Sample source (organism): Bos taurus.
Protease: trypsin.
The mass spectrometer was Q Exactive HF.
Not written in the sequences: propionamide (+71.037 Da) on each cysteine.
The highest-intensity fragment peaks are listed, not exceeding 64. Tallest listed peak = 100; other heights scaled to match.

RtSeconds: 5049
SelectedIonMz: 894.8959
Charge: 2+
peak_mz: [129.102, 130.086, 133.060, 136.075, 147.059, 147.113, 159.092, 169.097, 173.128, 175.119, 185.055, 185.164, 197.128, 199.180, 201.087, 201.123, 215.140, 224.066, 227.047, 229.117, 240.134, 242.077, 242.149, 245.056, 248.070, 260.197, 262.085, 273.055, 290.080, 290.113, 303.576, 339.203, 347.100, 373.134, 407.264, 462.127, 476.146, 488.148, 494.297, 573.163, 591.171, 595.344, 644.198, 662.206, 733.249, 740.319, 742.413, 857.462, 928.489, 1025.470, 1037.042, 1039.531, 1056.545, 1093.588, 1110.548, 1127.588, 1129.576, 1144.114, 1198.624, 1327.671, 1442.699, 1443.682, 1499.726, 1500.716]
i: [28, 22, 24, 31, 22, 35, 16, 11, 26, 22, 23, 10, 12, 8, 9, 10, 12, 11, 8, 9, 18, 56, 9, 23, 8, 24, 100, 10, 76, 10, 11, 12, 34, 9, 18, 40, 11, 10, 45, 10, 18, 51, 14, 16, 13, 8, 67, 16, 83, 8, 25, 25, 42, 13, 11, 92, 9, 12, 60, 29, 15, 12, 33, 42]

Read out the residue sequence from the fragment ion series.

With m/z 894.8959 and charge 2+, the precursor has a neutral mass of 1787.777 Da.

Reading the y ions from the C-terminus, with water plus a proton (19.018) as the start:
y1 147.113: +128.095 = K
y2 260.197: +113.084 = L/I
y3 407.264: +147.067 = F
y4 494.297: +87.033 = S
y5 595.344: +101.047 = T
y6 742.413: +147.069 = F
y7 928.489: +186.076 = W
y8 1056.545: +128.056 = Q
y9 1127.588: +71.043 = A
y10 1198.624: +71.036 = A
y11 1327.671: +129.047 = E
y12 1442.699: +115.028 = D
y13 1499.726: +57.027 = G
Difference between MH+ and the last y ion: 289.06 = a gap, perhaps C(+71.04) + D

Beginning at a proton (1.007), read the b ions from the N-terminus:
b2 290.080: +289.073 = a gap, perhaps C(+71.04) + D
b3 347.100: +57.020 = G
b4 462.127: +115.027 = D
b5 591.171: +129.044 = E
b6 662.206: +71.035 = A
b7 733.249: +71.043 = A

Result: [gap 289.073]GDEAAQWFTSFLK, incomplete where a mass is shown. Read L as L or I.

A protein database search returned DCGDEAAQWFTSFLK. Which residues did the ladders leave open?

DC(+71.04) weighs 289.073, for the gap of 289.073.
The whole peptide comes to 1787.782 Da, against 1787.777 measured.

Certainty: 99%
Fragment assignments:
129.10,y1-H2O
130.09,y1-NH3
147.11,y1
159.09,W immonium
201.09,internal EA
260.20,y2
262.09,a2
290.08,b2
347.10,b3
373.13,internal GDEA
407.26,y3
462.13,b4
476.15,internal CGDE
494.30,y4
573.16,b5-H2O
591.17,b5
595.34,y5
644.20,b6-H2O
662.21,b6
733.25,b7
742.41,y6
928.49,y7
1039.53,y8-NH3
1056.55,y8
1127.59,y9
1198.62,y10
1327.67,y11
1442.70,y12
1499.73,y13